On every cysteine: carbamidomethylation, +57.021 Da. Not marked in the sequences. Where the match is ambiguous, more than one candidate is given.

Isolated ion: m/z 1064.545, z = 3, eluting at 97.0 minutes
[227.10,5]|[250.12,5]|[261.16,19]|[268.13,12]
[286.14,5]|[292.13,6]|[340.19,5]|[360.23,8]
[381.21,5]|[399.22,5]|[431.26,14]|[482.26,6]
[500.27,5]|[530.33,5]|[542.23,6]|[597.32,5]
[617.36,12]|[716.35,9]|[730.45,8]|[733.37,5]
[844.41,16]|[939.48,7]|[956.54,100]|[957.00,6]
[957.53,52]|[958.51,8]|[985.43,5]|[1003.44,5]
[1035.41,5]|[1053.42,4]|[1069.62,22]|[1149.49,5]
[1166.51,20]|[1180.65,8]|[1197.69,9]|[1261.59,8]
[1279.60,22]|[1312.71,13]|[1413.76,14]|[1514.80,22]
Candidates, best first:
1. YSYQYQGYLIPSTITTDQLPELSVAVGGK, 99%
Elemental formula: C146H223N33O47
Bonds covered: 16 of 28
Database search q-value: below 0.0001
Protein match: Peptidase A1 domain-containing protein (SMACR_07843, A0A8S8ZLD4)
Protein positions: 359-387
Taxon: Sordaria macrospora
Precursor neutral mass: 3190.613 Da
Interpreted peaks: 261.16 y3, 360.23 y4, 431.26 y5, 530.33 y6, 617.36 y7, 730.45 y8, 956.54 y10, 1069.62 y11, 1197.69 y12, 1312.71 y13, 1413.76 y14, 1514.80 y15, 957.00 y19^2, 542.23 b4, 1053.42 b8, 1166.51 b9, 1279.60 b10, 1180.65 y12-17, 1035.41 b8-18, 1149.49 b9-17, 1261.59 b10-18, 227.10 internal PE, 268.13 internal PST-18, 286.14 internal PST, 292.13 internal YQ, 340.19 internal LPE, 399.22 internal IPST, 500.27 internal PSTIT, 597.32 internal PELSVA

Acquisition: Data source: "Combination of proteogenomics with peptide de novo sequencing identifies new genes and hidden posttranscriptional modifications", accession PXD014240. Sample from Sordaria macrospora. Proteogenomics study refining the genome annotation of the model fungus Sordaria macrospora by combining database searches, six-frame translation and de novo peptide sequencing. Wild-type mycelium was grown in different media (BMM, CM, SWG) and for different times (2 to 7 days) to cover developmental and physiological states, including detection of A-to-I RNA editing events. The sample: strain: R19027 (wild type); genotype: wild type; genome: PRJNA391581; material: mycelium; time: 7 days; medium: BMM liquid medium; method: trypsin digestion, pH 8. For digestion, trypsin was used.